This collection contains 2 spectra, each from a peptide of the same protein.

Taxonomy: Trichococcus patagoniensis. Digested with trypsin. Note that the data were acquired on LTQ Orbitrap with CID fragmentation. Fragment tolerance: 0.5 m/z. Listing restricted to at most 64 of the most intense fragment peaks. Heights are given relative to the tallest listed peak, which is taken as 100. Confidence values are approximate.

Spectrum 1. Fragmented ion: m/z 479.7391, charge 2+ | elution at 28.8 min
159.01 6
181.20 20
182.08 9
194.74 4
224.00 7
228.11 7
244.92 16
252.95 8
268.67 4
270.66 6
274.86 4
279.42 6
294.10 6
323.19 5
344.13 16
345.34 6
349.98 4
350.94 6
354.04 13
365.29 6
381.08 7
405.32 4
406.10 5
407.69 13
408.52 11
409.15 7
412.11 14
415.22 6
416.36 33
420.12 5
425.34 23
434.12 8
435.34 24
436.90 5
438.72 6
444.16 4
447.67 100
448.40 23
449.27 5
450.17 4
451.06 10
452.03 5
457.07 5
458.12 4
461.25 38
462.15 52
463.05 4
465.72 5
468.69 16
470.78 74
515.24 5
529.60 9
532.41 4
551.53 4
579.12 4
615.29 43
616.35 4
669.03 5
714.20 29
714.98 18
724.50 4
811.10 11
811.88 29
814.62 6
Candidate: M[Oxidation]PVFSFSK - 99%
Identified fragments: b2 = 244.92, b3 = 344.13, y3 = 381.08, y4-NH3 = 451.06, precursor-H2O++ = 470.78, y5 = 615.29, y5 13C = 616.35, y6 = 714.20, y7 = 811.10

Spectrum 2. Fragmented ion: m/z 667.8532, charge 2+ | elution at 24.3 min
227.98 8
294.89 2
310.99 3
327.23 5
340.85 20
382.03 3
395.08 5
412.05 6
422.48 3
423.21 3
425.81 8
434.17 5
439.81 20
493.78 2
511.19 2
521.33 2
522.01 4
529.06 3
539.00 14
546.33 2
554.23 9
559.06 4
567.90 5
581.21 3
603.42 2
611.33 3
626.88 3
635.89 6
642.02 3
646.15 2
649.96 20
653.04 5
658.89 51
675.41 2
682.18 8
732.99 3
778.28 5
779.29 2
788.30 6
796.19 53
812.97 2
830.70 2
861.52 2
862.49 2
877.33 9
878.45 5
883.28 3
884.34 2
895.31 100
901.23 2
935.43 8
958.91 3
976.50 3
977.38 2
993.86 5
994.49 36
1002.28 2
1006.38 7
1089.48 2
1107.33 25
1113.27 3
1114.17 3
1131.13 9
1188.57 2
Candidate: INLVVNTM[Oxidation]TEGK - 99%
Identified fragments: b2 = 227.98, b3 = 340.85, a4 = 412.05, b4-NH3 = 423.21, y4 = 434.17, b4 or y8-NH3++ = 439.81, a5 = 511.19, b5-NH3 = 522.01, b5 = 539.00, y10++ = 554.23, y5 = 581.21, y11++ = 611.33, precursor-H2O++ = 658.89, y6 = 682.18, y7-H2O = 778.28, y7 = 796.19, y8-H2O = 877.33, y8-H2O 13C = 878.45, b8-H2O = 883.28, y8 = 895.31, b8 = 901.23, y9 = 994.49, b9 = 1002.28, y10 = 1107.33, b10-H2O = 1113.27, b10-H2O 13C = 1114.17, b10 = 1131.13, b11 = 1188.57

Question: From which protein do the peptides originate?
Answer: carbamoyl-phosphate synthase (glutamine-hydrolyzing) (C8U37_1349, A0A2T5I7R2).

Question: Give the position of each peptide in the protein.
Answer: MPVFSFSK (103-110), INLVVNTMTEGK (221-232).

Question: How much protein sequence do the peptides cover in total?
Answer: 20 of 278 residues (7%).